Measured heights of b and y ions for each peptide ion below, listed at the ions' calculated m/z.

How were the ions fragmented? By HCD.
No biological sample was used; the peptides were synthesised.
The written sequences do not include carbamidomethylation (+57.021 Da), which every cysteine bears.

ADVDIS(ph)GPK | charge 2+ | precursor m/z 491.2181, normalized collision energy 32
{147.113, 1801} y1
{187.071, 10000} b2
{244.166, 1700} y2
{286.140, 900} b3
{301.187, 4399} y3
{401.167, 800} b4
{468.185, 2000} y4
{581.269, 1600} y5
{696.296, 8701} y6
{795.365, 3999} y7
{910.392, 1400} y8

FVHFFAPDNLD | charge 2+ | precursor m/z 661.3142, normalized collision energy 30
{134.045, 300} y1
{247.129, 1899} y2
{384.203, 3401} b3
{423.719, 500} b7(2+)
{481.232, 500} b8(2+)
{531.271, 2600} b4
{538.253, 1000} b9(2+)
{573.251, 1801} y5
{594.795, 1000} b10(2+)
{644.289, 400} y6
{678.340, 3301} b5
{749.377, 10000} b6
{846.430, 100} b7
{961.457, 1600} b8
{1075.484, 5601} y9

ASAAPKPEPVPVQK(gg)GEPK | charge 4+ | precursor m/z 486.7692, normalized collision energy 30
{147.113, 400} y1
{159.076, 3401} b2
{230.114, 1000} b3
{244.166, 3301} y2
{301.151, 500} b4
{336.687, 200} y5(2+)
{373.208, 400} y3
{376.701, 100} b8(2+)
{400.717, 200} y6(2+)
{425.227, 800} b9(2+)
{430.230, 1700} y4
{474.761, 100} b10(2+)
{498.777, 10000} y8(2+)
{523.287, 600} b11(2+)
{548.642, 300} y14(3+)
{572.321, 300} y15(3+)
{596.838, 600} y10(2+)
{672.367, 2000} y5
{709.886, 1000} y12(2+)
{752.394, 1000} b8
{773.933, 200} y13(2+)
{800.426, 2600} y6
{822.459, 500} y14(2+)
{899.495, 1100} y7
{948.515, 500} b10
{996.547, 5698} y8
{1095.616, 100} y9
{1192.668, 100} y10

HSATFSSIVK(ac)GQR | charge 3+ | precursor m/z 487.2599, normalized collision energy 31
{175.119, 1100} y1
{225.098, 600} b2
{265.656, 800} y4(2+)
{296.135, 200} b3
{303.178, 500} y2
{315.190, 1500} y5(2+)
{316.145, 200} b6(2+)
{360.199, 6099} y3
{371.732, 500} y6(2+)
{397.183, 1100} b4
{530.305, 8398} y4
{544.251, 1300} b5
{629.373, 10000} y5
{631.283, 700} b6
{718.315, 2400} b7
{742.457, 1400} y6
{829.489, 900} y7
{831.400, 1300} b8
{916.521, 200} y8
{930.468, 800} b9

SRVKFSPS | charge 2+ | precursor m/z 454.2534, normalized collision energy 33
{203.103, 10000} y2
{244.140, 600} b2
{290.135, 1100} y3
{309.690, 200} b5(2+)
{343.209, 400} b3
{353.206, 1000} b6(2+)
{401.732, 1400} b7(2+)
{410.737, 700} y7(2+)
{471.304, 1400} b4
{618.372, 1300} b5
{705.404, 4199} b6
{820.468, 100} y7